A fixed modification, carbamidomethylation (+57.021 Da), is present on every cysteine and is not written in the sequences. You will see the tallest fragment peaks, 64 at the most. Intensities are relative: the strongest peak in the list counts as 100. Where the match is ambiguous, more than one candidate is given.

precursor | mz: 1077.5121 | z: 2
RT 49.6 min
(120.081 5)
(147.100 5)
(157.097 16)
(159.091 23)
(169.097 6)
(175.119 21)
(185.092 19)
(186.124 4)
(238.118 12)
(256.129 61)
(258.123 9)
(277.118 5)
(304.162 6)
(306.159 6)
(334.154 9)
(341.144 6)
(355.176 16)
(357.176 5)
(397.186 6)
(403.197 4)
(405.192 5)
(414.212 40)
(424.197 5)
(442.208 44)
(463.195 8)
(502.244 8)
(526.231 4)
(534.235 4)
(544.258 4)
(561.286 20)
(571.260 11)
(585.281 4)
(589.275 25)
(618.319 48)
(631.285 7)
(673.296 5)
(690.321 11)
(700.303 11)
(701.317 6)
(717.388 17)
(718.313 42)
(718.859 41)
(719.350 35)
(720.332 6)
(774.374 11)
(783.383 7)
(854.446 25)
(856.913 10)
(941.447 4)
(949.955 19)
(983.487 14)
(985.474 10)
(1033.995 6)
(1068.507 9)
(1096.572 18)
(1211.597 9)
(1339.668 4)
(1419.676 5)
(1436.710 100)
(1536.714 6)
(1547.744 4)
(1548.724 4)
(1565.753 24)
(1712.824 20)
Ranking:
  SPAWFEPQDLEHVGGSIER	confident
Modifications: none
Molecular formula: C96H140N26O31
Precursor error: -3.8 ppm
Matched intensity: 90%
Precursor neutral mass: 2153.010 Da
Specificity: one end was not made by the enzyme
Fragment matches:
(120.081 5) = Imm-F
(147.100 5) = ?
(157.097 16) = a2+
(159.091 23) = Imm-W
(169.097 6) = internal PA
(175.119 21) = y1+
(185.092 19) = b2+
(186.124 4) = ?
(238.118 12) = b3-H2O+
(256.129 61) = b3+
(258.123 9) = internal AW
(277.118 5) = internal FE
(304.162 6) = y2+
(306.159 6) = internal WF-CO
(334.154 9) = internal WF
(341.144 6) = internal PQD
(355.176 16) = internal PAW
(357.176 5) = internal QDL
(397.186 6) = ?
(403.197 4) = ?
(405.192 5) = internal AWF
(414.212 40) = a4+
(424.197 5) = b4-H2O+
(442.208 44) = b4+
(463.195 8) = internal WFE
(502.244 8) = internal PAWF
(526.231 4) = ?
(534.235 4) = internal AWFE
(544.258 4) = ?
(561.286 20) = ?
(571.260 11) = b5-H2O+
(585.281 4) = ?
(589.275 25) = b5+
(618.319 48) = y6+
(631.285 7) = internal PAWFE
(673.296 5) = ?
(690.321 11) = a6+
(700.303 11) = b6-H2O+
(701.317 6) = ?
(717.388 17) = y7+
(718.313 42) = b6+
(718.859 41) = y13++
(719.350 35) = ?
(720.332 6) = internal PQDLEH
(774.374 11) = y14-H2O++
(783.383 7) = y14++
(854.446 25) = y8+
(856.913 10) = y15++
(941.447 4) = y16-NH3++
(949.955 19) = y16++
(983.487 14) = y9+
(985.474 10) = y17++
(1033.995 6) = y18++
(1068.507 9) = parent-H2O++
(1096.572 18) = y10+
(1211.597 9) = y11+
(1339.668 4) = y12+
(1419.676 5) = y13-NH3+
(1436.710 100) = y13+
(1536.714 6) = b13+
(1547.744 4) = y14-H2O+
(1548.724 4) = y14-NH3+
(1565.753 24) = y14+
(1712.824 20) = y15+

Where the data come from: The biological material was derived from Arabidopsis thaliana. Anthers at flower stages 12-15 were collected; proteins were immunoprecipitated via the FLAG or GFP tag and analysed by LC-MS/MS on an LTQ instrument. The sample: material: anthers; time: flower stage 12-15; genotype: QQS overexpression (35S:QQS-GFP); extract: anti-GFP immunoprecipitation. The protease used was trypsin. Fragmentation by HCD; spectra measured on LTQ.